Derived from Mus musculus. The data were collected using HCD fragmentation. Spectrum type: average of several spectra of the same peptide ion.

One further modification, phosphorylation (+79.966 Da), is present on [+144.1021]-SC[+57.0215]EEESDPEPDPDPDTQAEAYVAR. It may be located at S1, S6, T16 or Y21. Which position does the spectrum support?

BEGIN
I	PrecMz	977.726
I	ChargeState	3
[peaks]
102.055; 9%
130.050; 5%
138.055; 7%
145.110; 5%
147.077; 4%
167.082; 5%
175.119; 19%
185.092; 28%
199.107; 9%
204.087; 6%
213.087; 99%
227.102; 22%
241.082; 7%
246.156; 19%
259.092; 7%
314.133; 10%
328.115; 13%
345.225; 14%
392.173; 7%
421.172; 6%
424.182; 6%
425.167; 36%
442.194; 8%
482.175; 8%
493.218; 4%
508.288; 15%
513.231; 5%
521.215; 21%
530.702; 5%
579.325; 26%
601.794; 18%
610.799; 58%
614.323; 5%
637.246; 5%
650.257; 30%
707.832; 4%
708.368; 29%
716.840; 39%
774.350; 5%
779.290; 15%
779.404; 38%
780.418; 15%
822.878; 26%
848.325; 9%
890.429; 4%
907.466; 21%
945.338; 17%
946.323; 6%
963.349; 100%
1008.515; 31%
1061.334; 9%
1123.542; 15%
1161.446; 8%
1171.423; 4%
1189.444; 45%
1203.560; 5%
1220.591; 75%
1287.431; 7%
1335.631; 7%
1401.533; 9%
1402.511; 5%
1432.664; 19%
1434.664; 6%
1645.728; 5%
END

Answer: S6 ([+144.1021]-SC[+57.0215]EEES[+79.9663]DPEPDPDPDTQAEAYVAR). The modification must be on S6, not on S1, to fit b_2 at 392.173, b_3 at 521.215 and b_4 at 650.257. Putting the modification on S6 matches y_11++ at 610.799, y_13++ at 716.840 and y_11 at 1220.591; putting it on T16 does not. The modification must be on S6, not on Y21, to fit y_11++ at 610.799, y_13++ at 716.840 and y_11 at 1220.591.

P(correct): 99%
Fragment assignments: 102.055 -> immonium E, 145.110 -> cleaved tag, 175.119 -> y_1, 185.092 -> DP-CO internal, 199.107 -> PE-CO internal, 213.087 -> DP internal, 227.102 -> PE internal, 241.082 -> EE-H2O internal, 246.156 -> y_2, 259.092 -> EE internal, 314.133 -> PDT internal, 328.115 -> DPD internal, 345.225 -> y_3, 392.173 -> b_2, 425.167 -> PDPD internal, 442.194 -> PDTQ internal, 493.218 -> a_3, 508.288 -> y_4, 513.231 -> PDTQA internal, 521.215 -> b_3, 579.325 -> y_5, 601.794 -> y_11-H2O++, 610.799 -> y_11++, 637.246 -> PDPDPD internal, 650.257 -> b_4, 707.832 -> y_13-H2O++, 708.368 -> y_6, 716.840 -> y_13++, 774.350 -> y_14++, 779.404 -> y_7, 780.418 -> y_7 iso1, 822.878 -> y_15++, 848.325 -> b_6-H3PO4, 890.429 -> y_8-NH3, 907.466 -> y_8, 963.349 -> b_7-H3PO4, 1008.515 -> y_9, 1061.334 -> b_7, 1123.542 -> y_10, 1189.444 -> b_9-H3PO4, 1203.560 -> y_11-NH3, 1220.591 -> y_11, 1287.431 -> b_9, 1335.631 -> y_12, 1401.533 -> b_11-H3PO4, 1432.664 -> y_13